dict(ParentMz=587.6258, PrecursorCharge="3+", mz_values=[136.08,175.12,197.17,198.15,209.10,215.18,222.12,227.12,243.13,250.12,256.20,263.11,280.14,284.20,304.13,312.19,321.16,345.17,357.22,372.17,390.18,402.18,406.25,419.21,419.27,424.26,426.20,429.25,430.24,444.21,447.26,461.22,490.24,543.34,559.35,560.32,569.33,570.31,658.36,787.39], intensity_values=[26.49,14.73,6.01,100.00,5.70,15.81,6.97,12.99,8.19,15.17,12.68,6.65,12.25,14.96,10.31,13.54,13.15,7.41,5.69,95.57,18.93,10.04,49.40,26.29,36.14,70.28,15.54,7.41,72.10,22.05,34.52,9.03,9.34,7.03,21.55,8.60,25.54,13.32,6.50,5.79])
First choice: MAPSFGGVNLEDISAPR
Match confidence: 0.90
Lower-ranked matches: none found
Share of listed intensity explained: 11% | Bonds covered: 4 of 16 | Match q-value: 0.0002 | From protein: NAD-dependent malic enzyme (SRIMR7_13035, A0ABY3YYS3) | Location: 155-171 | Protein's organism: Streptomyces rimosus | Measured neutral mass: 1759.856 Da | Order not shown by the fragments: M1-L10, D12-I13, S14-P16
Identified fragments: {"y1": 175.12, "y4": 430.24, "y6": 658.36, "y7": 787.39}

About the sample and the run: The sample originates from Streptomyces rimosus subsp. rimosus. The protein sample was treated with trypsin for digestion. MS used: Q Exactive HF. Processing: isotope clusters collapsed and converted to charge 1; other peaks left as measured.